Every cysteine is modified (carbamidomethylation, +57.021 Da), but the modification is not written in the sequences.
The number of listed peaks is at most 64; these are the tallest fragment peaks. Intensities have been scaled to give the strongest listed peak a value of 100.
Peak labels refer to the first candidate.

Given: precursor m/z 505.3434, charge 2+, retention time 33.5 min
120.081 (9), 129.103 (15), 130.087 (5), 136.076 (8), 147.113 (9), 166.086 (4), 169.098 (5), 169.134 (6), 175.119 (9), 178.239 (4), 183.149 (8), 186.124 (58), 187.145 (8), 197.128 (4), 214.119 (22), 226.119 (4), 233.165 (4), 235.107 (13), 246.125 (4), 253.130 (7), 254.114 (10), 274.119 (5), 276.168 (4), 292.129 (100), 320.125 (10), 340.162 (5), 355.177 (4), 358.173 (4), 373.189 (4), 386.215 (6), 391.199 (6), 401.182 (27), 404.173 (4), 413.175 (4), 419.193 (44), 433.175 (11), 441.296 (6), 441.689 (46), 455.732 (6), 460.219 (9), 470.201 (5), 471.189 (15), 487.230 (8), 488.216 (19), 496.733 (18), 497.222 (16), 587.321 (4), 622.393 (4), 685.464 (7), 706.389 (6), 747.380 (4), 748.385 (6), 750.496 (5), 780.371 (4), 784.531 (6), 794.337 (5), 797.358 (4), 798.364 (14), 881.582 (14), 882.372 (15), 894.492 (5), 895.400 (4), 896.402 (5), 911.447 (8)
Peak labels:
- y1, 147.11
- y6, 685.46
- y7, 784.53
- y8, 881.58
- y8++, 441.30
- b7, 750.50
- y1-H2O, 129.10
- y1-NH3, 130.09
Candidates:
1. KPVVVNLLK: 90%
Modifications: none; Elemental formula: C48H88N12O11; Bond coverage: 5 of 8; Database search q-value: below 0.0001; Neutral mass: 1008.672 Da

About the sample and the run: Derived from Moorella thermoacetica ATCC 39073. Sample conditions: strain: ATCC 39073. Protein digestion was performed with trypsin. Fragmentation: HCD; instrument: Orbitrap Fusion Lumos.